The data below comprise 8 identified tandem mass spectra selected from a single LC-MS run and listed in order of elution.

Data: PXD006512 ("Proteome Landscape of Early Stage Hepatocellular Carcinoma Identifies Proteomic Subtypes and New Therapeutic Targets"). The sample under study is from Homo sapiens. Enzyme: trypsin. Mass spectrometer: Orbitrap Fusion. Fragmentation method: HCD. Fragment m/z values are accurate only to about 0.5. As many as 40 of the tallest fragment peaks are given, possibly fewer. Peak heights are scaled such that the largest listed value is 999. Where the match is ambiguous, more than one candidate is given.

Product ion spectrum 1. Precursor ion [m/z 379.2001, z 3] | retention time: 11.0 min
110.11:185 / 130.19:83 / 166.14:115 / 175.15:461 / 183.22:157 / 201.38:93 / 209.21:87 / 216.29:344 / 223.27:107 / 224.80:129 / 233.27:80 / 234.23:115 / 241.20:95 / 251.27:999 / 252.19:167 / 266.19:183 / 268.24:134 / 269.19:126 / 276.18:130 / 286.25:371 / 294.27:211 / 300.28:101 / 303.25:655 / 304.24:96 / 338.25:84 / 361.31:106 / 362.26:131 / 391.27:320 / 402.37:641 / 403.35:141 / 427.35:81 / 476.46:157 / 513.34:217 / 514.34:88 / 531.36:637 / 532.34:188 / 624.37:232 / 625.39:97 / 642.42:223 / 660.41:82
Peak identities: 175.15 is y1 +R, 303.25 is y2 +Q, 402.37 is y3 +V, 531.36 is y4 +E, 266.19 is y4++, 660.41 is y5 +E, 251.27 is b2 +LH, 476.46 is b4 +QP, 286.25 is y2-NH3, 233.27 is b2-H2O, 361.31 is b3-H2O, 362.26 is b3-NH3, 294.27 is b5-H2O++, 223.27 is a2, 110.11 is imm(H), 403.35 is y3 iso1, 532.34 is y4 iso1
Top candidate: LHQPEEVQR
Assignment confidence: 99%
Next best: none
Elemental formula: C48H78N16O16
Calculated monoisotopic mass: 1134.5782 Da
Matched intensity: 62%
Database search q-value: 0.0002

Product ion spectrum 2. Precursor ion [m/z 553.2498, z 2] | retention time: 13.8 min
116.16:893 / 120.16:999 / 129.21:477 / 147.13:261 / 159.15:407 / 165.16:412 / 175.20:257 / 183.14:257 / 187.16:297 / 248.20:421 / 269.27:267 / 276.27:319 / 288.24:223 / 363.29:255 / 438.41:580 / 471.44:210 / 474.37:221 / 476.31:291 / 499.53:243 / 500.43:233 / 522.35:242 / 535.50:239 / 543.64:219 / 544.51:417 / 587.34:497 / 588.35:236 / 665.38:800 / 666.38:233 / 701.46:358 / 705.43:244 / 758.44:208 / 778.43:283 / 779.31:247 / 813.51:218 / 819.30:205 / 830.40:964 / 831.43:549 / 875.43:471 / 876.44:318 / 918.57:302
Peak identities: 175.20 is y1 +R, 587.34 is y5, 701.46 is y6 +N, 830.40 is y7 +E, 276.27 is b2 +FQ, 248.20 is a2, 544.51 is prec-H2O++, 588.35 is y5 iso1, 831.43 is y7 iso1
Top candidate: FQENPEEGR
Assignment confidence: 98%
Next best: none
Elemental formula: C46H68N14O18
Calculated monoisotopic mass: 1104.4836 Da
Matched intensity: 27%
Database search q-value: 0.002

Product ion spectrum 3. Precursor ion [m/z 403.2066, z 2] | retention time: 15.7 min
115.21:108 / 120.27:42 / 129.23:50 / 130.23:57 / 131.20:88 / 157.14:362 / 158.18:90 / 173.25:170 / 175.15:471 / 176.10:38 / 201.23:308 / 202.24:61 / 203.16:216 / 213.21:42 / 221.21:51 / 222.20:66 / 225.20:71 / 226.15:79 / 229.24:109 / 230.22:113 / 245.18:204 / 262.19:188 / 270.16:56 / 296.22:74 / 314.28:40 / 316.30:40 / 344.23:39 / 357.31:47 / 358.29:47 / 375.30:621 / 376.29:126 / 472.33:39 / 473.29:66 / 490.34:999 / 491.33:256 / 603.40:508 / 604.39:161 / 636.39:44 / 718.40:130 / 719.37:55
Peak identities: 262.19 is y2 +SR, 375.30 is y3 +I, 490.34 is y4 +D, 603.40 is y5 +I, 718.40 is y6 +D, 203.16 is b2 +SD, 316.30 is b3 +I, 157.14 is y1-H2O, 245.18 is y2-NH3, 357.31 is y3-H2O, 358.29 is y3-NH3, 472.33 is y4-H2O, 473.29 is y4-NH3, 175.15 is y1 or a2, 376.29 is y3 iso1, 491.33 is y4 iso1, 604.39 is y5 iso1, 719.37 is y6 iso1
Top candidate: SDIDISR
Assignment confidence: 95%
Next best: none
Elemental formula: C32H56N10O14
Calculated monoisotopic mass: 804.3977 Da
Matched intensity: 72%

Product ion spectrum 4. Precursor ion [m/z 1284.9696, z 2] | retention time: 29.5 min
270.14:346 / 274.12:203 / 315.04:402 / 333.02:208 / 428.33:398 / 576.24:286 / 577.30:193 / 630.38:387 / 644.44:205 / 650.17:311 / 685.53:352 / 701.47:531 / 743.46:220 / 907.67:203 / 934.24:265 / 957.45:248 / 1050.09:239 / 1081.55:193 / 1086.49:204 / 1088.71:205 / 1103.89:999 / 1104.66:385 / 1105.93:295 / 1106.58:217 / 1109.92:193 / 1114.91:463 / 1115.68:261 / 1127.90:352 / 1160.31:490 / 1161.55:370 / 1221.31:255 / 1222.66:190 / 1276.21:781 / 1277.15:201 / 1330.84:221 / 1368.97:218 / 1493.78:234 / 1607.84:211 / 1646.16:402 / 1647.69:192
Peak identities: 333.02 is y3 +EGK, 630.38 is y5 +HC[Carbamidomethyl], 701.47 is y6 +A, 1160.31 is y11, 1607.84 is y15, 1127.90 is y21++, 1221.31 is y22++ +W, 315.04 is b2 +QW, 428.33 is b3 +L, 1086.49 is y10-NH3, 685.53 is b5-H2O, 743.46 is b6-NH3, 934.24 is y18++ or a8, 1276.21 is prec-H2O++
Top candidate: QWLC[Carbamidomethyl]DGSDDC[Carbamidomethyl]GDGSDEAAHC[Carbamidomethyl]EGK
Assignment confidence: 90%
Next best: none
Elemental formula: C99H145N31O44S3
Calculated monoisotopic mass: 2567.9224 Da
Matched intensity: 40%
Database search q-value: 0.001

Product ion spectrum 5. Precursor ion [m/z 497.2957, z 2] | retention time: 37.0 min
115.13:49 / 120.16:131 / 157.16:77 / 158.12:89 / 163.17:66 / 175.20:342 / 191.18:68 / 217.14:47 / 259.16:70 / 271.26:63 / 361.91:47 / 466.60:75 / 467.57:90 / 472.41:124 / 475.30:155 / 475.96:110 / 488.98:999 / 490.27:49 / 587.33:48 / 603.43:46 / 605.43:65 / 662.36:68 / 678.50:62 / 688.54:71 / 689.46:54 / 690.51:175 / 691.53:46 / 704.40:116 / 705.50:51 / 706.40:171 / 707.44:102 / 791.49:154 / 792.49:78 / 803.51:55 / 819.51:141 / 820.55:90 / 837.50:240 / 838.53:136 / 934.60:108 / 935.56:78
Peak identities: 175.20 is y1 +R, 490.27 is y4 +TTL, 603.43 is y5 +L, 690.51 is y6 +S, 837.50 is y7 +F, 605.43 is b5, 706.40 is b6 +T, 819.51 is b7 +L, 157.16 is y1-H2O, 158.12 is y1-NH3, 271.26 is y2-NH3, 472.41 is y4-H2O, 587.33 is b5-H2O, 688.54 is b6-H2O, 678.50 is a6, 791.49 is a7, 120.16 is imm(F), 691.53 is y6 iso1, 707.44 is b6 iso1, 820.55 is b7 iso1, 838.53 is y7 iso1
Top candidate: RFSLTTLR
Assignment confidence: 99%
Next best: none
Elemental formula: C44H76N14O12
Calculated monoisotopic mass: 992.5767 Da
Matched intensity: 50%
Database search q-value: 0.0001

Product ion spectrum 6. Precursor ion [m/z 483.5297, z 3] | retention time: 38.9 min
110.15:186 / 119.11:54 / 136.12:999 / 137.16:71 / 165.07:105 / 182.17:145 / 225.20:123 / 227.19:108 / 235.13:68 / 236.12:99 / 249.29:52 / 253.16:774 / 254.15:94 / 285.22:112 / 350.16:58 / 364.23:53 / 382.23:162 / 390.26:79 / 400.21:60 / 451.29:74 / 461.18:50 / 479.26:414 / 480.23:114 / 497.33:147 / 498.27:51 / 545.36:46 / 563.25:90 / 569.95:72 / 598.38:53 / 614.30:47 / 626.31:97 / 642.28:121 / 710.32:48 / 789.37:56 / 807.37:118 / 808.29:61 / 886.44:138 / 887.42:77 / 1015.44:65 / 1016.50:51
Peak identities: 182.17 is y1 +Y, 563.25 is y4 +HDE, 710.32 is y5 +F, 807.37 is y6 +P, 253.16 is b2 +DH, 350.16 is b3 +P, 479.26 is b4 +E, 642.28 is b5 +Y, 886.44 is b7 +PF, 569.95 is b9++ +HD, 165.07 is y1-NH3, 789.37 is y6-H2O, 235.13 is b2-H2O, 236.12 is b2-NH3, 461.18 is b4-H2O, 225.20 is a2, 451.29 is a4, 110.15 is imm(H), 136.12 is imm(Y), 480.23 is b4 iso1, 808.29 is y6 iso1, 887.42 is b7 iso1
Top candidate: DHPEYPFHDEY
Assignment confidence: 99%
Next best: none
Elemental formula: C67H81N15O22
Calculated monoisotopic mass: 1447.5681 Da
Matched intensity: 74%
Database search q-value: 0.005

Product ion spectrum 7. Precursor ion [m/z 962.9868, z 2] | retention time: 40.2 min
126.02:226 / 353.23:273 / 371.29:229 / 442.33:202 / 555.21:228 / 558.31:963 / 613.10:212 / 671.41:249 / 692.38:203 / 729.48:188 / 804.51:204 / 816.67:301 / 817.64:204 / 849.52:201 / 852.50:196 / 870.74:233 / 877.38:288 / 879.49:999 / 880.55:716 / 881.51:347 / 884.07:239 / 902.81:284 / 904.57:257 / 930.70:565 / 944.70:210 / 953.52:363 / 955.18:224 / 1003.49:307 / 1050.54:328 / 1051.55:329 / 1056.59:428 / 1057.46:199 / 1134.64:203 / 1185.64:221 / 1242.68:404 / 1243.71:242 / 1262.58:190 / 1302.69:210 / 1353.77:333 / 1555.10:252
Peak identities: 558.31 is y5, 671.41 is y6 +L, 1056.59 is y10, 1185.64 is y11 +E, 1242.68 is y12 +G, 371.29 is b3 +ELQ, 442.33 is b4 +A, 555.21 is b5 +L, 613.10 is y12-H2O++, 353.23 is b3-H2O, 852.50 is b8-NH3 or y8-H2O, 953.52 is prec-H2O++, 1057.46 is y10 iso1, 1243.71 is y12 iso1
Top candidate: ELQALQGEGEAQLPEGQK
Assignment confidence: 99%
Next best: none
Elemental formula: C81H133N23O31
Calculated monoisotopic mass: 1923.9538 Da
Matched intensity: 35%
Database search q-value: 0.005

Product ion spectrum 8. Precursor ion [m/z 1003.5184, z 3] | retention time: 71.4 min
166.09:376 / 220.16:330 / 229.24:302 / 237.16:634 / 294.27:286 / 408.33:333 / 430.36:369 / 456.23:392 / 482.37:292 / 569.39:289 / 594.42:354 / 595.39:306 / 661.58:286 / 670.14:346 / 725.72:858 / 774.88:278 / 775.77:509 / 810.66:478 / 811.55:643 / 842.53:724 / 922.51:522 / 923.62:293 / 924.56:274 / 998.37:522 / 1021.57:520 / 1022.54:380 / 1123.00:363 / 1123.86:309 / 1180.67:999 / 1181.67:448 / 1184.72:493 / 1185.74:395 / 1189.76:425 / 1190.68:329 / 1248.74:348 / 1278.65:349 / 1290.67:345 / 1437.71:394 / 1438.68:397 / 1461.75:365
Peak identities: 430.36 is y4, 1290.67 is y11, 811.55 is b7, 1021.57 is b9 +PI, 1184.72 is b10 +Y, 661.58 is b11++ +H, 725.72 is b12++ +Q, 774.88 is b13++ +V, 810.66 is b14++ +A, 1022.54 is b9 iso1, 1185.74 is b10 iso1
Top candidate: AREDLLLPIYHQVAVQFADFHDTPGR
Assignment confidence: 90%
Next best: none
Elemental formula: C137H206N38O39
Calculated monoisotopic mass: 3007.5304 Da
Matched intensity: 30%
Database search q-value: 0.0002